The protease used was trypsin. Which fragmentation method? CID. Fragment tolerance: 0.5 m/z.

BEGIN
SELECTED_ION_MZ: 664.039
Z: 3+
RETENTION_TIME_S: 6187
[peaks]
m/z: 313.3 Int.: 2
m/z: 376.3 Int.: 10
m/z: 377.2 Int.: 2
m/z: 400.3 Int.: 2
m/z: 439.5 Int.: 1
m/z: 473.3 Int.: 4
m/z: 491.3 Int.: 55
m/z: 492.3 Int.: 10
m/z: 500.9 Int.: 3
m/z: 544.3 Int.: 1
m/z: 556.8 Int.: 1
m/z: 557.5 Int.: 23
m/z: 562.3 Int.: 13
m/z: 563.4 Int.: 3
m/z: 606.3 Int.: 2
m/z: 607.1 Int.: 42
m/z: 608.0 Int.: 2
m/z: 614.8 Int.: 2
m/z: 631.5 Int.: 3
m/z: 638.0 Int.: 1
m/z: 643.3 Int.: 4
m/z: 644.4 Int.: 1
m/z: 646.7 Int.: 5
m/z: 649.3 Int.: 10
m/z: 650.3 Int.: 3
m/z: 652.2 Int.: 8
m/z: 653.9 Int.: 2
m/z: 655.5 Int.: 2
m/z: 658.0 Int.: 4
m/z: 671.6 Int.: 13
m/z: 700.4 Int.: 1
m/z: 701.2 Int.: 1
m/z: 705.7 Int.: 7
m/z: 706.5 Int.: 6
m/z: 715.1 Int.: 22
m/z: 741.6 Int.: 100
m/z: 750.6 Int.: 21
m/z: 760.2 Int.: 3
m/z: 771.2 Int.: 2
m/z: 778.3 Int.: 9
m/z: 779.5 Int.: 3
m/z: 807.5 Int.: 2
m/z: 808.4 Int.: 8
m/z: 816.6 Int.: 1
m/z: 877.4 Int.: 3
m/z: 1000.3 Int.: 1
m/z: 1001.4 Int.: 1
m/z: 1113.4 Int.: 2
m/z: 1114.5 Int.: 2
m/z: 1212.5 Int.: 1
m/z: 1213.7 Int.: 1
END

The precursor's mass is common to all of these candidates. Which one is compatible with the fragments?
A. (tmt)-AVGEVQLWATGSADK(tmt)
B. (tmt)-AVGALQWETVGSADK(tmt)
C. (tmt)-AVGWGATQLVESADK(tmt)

C fits best.

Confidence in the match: 0.99
Peaks accounted for: {"376.3": "y1", "377.2": "y1 iso1", "473.3": "y2-H2O", "491.3": "y2", "492.3": "y2 iso1", "500.9": "b8^2", "557.5": "b9^2", "562.3": "y3", "563.4": "y3 iso1", "607.1": "b10^2", "631.5": "y4-H2O", "643.3": "b4", "644.4": "b4 iso1", "649.3": "y4", "650.3": "y4 iso1", "658.0": "prec-H2O^3", "671.6": "b11^2", "700.4": "b5", "715.1": "b12^2", "741.6": "b13-H2O^2", "750.6": "b13^2", "778.3": "y5", "779.5": "y5 iso1", "808.4": "b14^2", "877.4": "y6"}